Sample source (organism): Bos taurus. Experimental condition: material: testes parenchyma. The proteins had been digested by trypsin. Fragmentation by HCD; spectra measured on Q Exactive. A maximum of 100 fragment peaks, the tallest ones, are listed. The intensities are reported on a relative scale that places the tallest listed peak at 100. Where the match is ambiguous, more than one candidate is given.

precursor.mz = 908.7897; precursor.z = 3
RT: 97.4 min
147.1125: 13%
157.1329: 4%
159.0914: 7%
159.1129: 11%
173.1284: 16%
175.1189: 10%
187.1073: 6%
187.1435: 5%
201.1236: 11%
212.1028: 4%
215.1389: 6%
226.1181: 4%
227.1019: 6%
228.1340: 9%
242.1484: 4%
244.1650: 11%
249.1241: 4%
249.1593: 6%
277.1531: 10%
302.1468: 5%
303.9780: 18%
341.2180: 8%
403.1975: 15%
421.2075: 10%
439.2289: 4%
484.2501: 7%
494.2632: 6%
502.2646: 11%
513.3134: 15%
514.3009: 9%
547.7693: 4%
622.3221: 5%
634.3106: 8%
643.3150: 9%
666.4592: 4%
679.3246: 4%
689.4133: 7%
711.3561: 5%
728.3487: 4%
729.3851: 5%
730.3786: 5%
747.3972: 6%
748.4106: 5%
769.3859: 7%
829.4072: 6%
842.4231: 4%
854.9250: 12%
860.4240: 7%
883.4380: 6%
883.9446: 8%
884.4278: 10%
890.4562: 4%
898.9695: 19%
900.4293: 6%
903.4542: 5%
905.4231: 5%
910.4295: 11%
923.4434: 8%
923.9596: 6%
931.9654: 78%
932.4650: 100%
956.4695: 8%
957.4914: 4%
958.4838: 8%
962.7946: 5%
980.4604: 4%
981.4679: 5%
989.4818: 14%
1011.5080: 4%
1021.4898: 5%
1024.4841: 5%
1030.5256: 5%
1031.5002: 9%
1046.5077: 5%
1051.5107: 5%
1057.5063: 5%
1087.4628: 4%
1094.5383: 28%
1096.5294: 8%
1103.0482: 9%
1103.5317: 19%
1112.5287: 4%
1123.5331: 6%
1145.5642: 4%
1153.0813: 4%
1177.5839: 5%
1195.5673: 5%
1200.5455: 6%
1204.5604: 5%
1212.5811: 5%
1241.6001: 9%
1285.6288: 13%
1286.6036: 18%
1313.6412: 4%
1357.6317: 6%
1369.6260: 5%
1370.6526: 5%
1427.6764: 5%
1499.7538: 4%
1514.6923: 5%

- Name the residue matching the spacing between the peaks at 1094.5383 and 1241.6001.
  They sit 147.0618 apart, and that matches phenylalanine (F) (residue mass 147.0684).

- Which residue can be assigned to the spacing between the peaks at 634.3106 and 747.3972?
  The interval measures 113.0866 and matches leucine or isoleucine (L/I), residue mass 113.0841.

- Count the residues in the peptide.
  Length: 24 residues.

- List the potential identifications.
  ATFTVNLDPGPLEQFPHSMEPQLR, almost certain

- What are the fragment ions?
  y16^2 isotope (932.4650), y16^2 (931.9654), y9 (1094.5383), b4-H2O (403.1975), y4 (513.3134), y17^2 (989.4818), y14^2 (854.9250), b5-H2O (502.2646), b4 (421.2075), y1 (175.1189), y10 (1241.6001), y19^2 (1103.0482), b6 (634.3106), b11-NH3 (1096.5294), y16-NH3^2 (923.4434), y15^2 isotope (883.9446), y7 (860.4240), b17-H2O^2 (923.9596), b7 (747.3972), y15^2 (883.4380), internal PGPLE (494.2632), y8-NH3 isotope (981.4679), b3-H2O (302.1468), internal PGPLEQ (622.3221), b7-NH3 (730.3786), b7-H2O (729.3851), y8-NH3 (980.4604), y9^2 (547.7693), y7-H2O (842.4231)

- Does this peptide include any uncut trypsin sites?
  None were missed.

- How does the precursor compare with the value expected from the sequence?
  m/z calculated: 908.7865. Resulting error: +3.5 ppm.